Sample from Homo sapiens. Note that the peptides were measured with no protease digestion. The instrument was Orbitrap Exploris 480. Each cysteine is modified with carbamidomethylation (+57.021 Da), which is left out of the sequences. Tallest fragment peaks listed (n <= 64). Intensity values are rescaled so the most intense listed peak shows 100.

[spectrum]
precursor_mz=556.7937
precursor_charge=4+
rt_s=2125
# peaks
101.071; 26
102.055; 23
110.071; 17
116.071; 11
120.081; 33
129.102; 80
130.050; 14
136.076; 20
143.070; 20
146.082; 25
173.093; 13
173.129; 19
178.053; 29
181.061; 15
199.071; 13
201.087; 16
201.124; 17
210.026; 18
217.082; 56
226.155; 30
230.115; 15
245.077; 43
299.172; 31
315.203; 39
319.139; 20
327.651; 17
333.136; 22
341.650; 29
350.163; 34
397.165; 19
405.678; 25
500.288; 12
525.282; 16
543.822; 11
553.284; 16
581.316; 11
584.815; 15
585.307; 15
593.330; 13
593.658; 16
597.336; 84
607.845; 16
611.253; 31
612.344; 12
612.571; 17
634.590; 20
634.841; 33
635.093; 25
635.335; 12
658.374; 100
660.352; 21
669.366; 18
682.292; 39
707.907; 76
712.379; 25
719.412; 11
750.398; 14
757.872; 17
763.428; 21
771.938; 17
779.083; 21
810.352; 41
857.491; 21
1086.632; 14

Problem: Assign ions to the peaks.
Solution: 315.203 (y3 +PKA), 500.288 (y5 +NA), 597.336 (y6 +P), 299.172 (y6++), 857.491 (y8 +FL), 1086.632 (y10 +TK), 543.822 (y10++), 607.845 (y11++ +Q), 658.374 (y12++ +T), 707.907 (y13++ +V), 771.938 (y14++ +Q), 611.253 (b6), 682.292 (b7 +A), 341.650 (b7++), 810.352 (b8 +Q), 405.678 (b8++), 757.872 (b14++), 712.379 (b20+++), 201.124 (y2-NH3), 763.428 (y14-NH3++), 199.071 (b2-NH3), 333.136 (b7-NH3++), 397.165 (b8-NH3++), 226.155 (PK internal), 230.115 (TQ internal), 101.071 (imm. Q), 110.071 (imm. H), 120.081 (imm. F)

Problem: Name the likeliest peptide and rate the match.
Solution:
* SQHSGNAQVTQTKFLPNAPKA (0.99)

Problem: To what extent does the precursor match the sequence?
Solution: Error in ppm: +2.7 (calculated m/z 556.7922).